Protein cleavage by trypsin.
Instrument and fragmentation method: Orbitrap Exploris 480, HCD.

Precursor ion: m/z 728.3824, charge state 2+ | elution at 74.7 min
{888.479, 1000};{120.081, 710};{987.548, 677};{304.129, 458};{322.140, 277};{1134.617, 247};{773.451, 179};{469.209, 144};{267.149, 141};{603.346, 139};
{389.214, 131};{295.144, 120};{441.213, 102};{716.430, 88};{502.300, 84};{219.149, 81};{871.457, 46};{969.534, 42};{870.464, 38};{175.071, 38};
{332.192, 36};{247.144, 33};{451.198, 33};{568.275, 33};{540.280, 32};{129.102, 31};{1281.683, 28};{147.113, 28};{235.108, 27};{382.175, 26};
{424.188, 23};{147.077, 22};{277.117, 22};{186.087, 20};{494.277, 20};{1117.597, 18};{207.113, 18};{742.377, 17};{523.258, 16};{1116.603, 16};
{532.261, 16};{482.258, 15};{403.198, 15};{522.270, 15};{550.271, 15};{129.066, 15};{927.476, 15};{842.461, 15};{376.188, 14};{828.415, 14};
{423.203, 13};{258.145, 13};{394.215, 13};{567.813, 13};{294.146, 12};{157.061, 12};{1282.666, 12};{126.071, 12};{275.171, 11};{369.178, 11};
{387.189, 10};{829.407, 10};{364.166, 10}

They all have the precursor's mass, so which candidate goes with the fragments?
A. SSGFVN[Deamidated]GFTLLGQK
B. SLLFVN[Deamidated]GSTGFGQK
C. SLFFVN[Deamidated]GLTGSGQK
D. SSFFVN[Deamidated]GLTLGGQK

It's D: SSFFVN[Deamidated]GLTLGGQK. In terms of matched b and y ions, the counts are 5 for A, 3 for B, 3 for C and 18 for D.

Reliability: firm
Ions assigned: imm F (120.081); y1-H2O (129.102); a2 (147.077); y1 (147.113); b2-H2O (157.061); b2 (175.071); internal GQ (186.087); internal SF-CO (207.113); internal FV-CO (219.149); internal SF (235.108); internal FV (247.144); y2-NH3 (258.145); internal FF-CO (267.149); y2 (275.171); a3 (294.146); internal FF (295.144); b3-H2O (304.129); b3 (322.140); y3 (332.192); internal SFF-H2O (364.166); internal SFF (382.175); internal N[Deamidated]GLT (387.189); y4 (389.214); internal FFV (394.215); a4 (441.213); b4-H2O (451.198); b4 (469.209); y10 2+ (494.277); y5 (502.300); a5 (540.280); b5-H2O (550.271); y11 2+ (567.813); b5 (568.275); y6 (603.346); y7 (716.430); y8 (773.451); y9-H2O (870.464); y9-NH3 (871.457); y9 (888.479); y10-H2O (969.534); y10 (987.548); y11-H2O (1116.603); y11-NH3 (1117.597); y11 (1134.617); y12 (1281.683)